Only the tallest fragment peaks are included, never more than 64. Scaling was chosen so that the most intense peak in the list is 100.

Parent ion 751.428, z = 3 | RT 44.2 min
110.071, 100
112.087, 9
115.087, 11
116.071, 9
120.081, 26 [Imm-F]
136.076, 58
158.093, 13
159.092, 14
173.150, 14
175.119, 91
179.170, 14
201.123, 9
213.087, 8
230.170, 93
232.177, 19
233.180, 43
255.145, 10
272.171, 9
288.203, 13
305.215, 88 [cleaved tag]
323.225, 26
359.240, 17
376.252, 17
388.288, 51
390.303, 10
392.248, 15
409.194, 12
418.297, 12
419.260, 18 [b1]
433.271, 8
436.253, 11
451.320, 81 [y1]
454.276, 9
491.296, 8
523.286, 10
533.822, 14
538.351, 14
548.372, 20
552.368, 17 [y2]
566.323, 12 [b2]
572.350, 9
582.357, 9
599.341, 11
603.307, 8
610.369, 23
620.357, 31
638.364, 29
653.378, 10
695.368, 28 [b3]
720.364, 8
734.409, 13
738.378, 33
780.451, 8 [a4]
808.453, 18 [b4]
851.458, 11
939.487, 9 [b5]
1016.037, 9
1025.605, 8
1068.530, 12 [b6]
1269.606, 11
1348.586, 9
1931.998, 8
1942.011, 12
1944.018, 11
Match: (tmtpro)-NFELMEAEK(tmtpro)TK(tmtpro)
Estimated probability: 99%
Theoretical neutral mass: 2251.2704 Da; Cleavages seen: 8 of 10; Protein match: Erlin-1 (ERLIN1, O75477); Residues: 184-194; Precursor neutral mass: 2251.262 Da; Residues the ladder does not order: A7-K9

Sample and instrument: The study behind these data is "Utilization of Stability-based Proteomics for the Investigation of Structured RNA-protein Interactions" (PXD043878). The material is from Homo sapiens. Recorded for this sample: strain: LNCaP; material: nuclear lysate. Digestion: trypsin. Tandem mass spectra were obtained on Orbitrap Exploris 480 by means of HCD fragmentation.